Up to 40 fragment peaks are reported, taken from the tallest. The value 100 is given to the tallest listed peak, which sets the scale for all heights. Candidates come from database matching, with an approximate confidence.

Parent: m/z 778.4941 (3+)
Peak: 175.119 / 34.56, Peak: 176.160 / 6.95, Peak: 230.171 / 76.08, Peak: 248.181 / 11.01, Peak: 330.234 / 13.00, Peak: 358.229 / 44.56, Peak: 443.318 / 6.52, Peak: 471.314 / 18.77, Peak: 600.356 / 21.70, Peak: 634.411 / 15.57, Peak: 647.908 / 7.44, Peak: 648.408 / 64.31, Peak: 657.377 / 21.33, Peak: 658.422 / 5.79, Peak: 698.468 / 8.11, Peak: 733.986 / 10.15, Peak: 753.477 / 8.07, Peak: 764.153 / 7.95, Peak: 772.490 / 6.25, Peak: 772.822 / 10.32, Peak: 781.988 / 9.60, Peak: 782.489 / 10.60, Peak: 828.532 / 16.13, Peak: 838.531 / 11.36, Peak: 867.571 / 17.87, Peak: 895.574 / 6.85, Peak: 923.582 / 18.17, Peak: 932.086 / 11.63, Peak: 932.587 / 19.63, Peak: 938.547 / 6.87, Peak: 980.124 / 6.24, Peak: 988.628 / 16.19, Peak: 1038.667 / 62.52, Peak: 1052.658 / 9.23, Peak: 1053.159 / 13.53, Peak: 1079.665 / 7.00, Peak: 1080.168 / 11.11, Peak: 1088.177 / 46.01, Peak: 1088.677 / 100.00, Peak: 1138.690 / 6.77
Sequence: (+229.16)-QIEGPIAK(+229.16)PLGILGITVR [almost certain]
Error: -0.3 ppm
Bond coverage: 13 of 17
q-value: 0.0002
Protein match: histidine kinase (Synpcc7942_1014, Q31PH5)
Protein's organism: Synechococcus elongatus
Ion assignments:
y1: 175.119
whole tag: 230.171
a1: 330.234
b1: 358.229
a2: 443.318
b2: 471.314
b3: 600.356
b8²⁺: 648.408
b4: 657.377
y6: 658.422
y11²⁺: 698.468
y12²⁺: 733.986
b10²⁺: 753.477
precursor-H2O³⁺: 772.490
precursor-NH3³⁺: 772.822
b11²⁺: 781.988
b11²⁺+i: 782.489
y8: 828.532
b12²⁺: 838.531
y15²⁺: 867.571
b14²⁺: 923.582
y16²⁺: 932.086
y16²⁺+i: 932.587
b7: 938.547
b15²⁺: 980.124
y17²⁺: 988.628
y10: 1038.667

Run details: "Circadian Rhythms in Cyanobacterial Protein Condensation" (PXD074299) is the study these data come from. The origin of the sample is Synechococcus elongatus PCC 7942 = FACHB-805. Sample details: strain: PCC 7942; time: dusk; extract: insoluble pellet fraction. Digestion: trypsin. How were the spectra acquired? On Orbitrap Fusion Lumos, using HCD.